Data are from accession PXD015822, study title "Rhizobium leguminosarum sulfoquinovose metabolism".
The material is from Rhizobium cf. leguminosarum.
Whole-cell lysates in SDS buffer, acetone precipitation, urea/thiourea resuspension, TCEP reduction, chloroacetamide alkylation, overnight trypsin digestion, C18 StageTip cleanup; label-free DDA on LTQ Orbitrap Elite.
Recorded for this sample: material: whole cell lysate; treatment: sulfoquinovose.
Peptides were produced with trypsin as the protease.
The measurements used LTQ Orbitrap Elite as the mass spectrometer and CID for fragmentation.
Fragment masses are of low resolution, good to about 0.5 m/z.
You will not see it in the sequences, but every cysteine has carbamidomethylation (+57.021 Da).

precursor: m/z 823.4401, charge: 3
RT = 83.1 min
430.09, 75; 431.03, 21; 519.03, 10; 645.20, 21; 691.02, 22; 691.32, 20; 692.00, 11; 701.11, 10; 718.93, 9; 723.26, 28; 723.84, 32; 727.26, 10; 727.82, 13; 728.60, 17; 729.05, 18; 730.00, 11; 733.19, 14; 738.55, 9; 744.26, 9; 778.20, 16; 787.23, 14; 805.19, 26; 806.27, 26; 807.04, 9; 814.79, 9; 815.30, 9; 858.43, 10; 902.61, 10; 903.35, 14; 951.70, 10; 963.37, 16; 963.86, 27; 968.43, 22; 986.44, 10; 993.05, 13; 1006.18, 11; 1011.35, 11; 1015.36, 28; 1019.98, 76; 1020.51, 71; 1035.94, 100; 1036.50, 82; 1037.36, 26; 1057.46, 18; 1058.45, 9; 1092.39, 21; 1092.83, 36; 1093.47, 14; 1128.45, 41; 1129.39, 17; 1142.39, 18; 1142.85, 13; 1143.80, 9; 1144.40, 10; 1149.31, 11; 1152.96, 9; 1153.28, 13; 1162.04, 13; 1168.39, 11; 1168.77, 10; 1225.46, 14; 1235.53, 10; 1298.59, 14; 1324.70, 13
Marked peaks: 430.09: y4 | 858.43: y8 | 986.44: y9 | 1144.40: y11 | 727.26: y14 2+ | 1128.45: y22 2+ | 805.19: b9 | 1015.36: b11 | 1225.46: b13 | 1324.70: b14 | 963.37: b20 2+ | 1019.98: b21 2+ | 787.23: b9-H2O | 431.03: y4 isotope
ID: GVGYGTAAQPLPIVTGQDAEIPSVK, probability 0.90
Modifications: none; Share of listed intensity explained: 27%; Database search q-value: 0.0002; Residues whose order the peaks leave open: G1-G3, Y4-Q9, P10-L11, P12-I13, T15-G16, D18-E20, P22-K25